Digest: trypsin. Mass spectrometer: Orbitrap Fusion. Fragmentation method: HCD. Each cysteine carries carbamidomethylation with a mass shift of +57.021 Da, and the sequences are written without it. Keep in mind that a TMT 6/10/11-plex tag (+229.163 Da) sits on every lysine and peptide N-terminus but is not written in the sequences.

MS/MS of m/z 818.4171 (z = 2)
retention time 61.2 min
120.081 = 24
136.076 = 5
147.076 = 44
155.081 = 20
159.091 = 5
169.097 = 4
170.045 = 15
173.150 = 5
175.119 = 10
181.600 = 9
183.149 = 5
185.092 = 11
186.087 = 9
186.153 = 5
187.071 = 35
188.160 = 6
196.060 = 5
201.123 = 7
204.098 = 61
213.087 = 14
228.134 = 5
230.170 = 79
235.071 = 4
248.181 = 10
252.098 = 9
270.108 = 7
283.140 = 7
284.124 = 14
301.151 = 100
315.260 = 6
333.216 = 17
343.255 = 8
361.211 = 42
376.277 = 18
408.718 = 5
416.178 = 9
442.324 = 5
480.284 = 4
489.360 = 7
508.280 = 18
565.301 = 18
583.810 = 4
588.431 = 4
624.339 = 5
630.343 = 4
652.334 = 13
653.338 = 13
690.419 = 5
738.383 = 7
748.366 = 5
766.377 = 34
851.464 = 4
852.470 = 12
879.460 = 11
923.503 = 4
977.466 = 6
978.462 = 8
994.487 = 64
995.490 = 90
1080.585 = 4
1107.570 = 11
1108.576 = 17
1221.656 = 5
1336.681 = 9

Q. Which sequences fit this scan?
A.
1. MFGSNLDLLDPGQ 0.99

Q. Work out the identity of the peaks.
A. y3 at 301.151, tag ion at 230.170, b7 at 994.487, y2 at 204.098, y1 at 147.076, b1 at 361.211, y2-NH3 at 187.071, b5 at 766.377, immonium F at 120.081, internal-PG at 155.081, b2 at 508.280, b3 at 565.301, a1 at 333.216, y3-NH3 at 284.124, internal-DP at 213.087, b4 at 652.334, b8 at 1107.570, internal-DP-CO at 185.092, b6 at 879.460, y4 at 416.178, y2-H2O at 186.087, a5 at 738.383, internal-DPG at 270.108, y3-H2O at 283.140, b7-NH3 at 977.466, y6-H2O at 624.339, internal-NL at 228.134, b5-H2O at 748.366, a2 at 480.284, a6 at 851.464